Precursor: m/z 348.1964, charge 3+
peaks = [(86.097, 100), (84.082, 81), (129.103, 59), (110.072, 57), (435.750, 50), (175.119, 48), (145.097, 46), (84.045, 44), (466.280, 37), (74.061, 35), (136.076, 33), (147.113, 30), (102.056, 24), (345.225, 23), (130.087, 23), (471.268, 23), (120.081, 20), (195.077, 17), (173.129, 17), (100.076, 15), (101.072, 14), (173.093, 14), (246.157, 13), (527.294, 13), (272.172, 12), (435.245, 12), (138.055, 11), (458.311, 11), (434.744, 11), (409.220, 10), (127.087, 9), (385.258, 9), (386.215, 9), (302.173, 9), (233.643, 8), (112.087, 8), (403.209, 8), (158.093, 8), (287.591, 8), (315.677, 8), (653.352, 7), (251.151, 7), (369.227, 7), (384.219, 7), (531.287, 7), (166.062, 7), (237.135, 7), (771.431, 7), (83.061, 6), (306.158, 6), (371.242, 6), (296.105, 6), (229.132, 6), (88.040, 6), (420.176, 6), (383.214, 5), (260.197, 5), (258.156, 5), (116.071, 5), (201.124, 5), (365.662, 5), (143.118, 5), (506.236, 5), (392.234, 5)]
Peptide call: TASLNQRPR (firm)
Modifications: none
Formula: C42H75N17O14
Precursor error: -0.5 ppm
Measured neutral mass: 1041.567 Da
Ions assigned: 74.061 a1+, 84.045 immonium Q-NH3, 86.097 immonium L/I, 101.072 immonium Q, 112.087 immonium R-NH3, 145.097 a2+, 158.093 y1-NH3+, 173.093 b2+, 175.119 y1+, 272.172 y2+, 386.215 b7++, 392.234 y6++, 435.750 y7++, 471.268 y8++, 653.352 y5-NH3+

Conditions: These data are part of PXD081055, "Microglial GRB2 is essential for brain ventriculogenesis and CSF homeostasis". This sample is of Mus musculus origin. The sample: material: whole brain; genotype: wild type (Grb2 fl/fl control). The digestion used trypsin. MS instrument: Q Exactive Plus | fragmentation: HCD.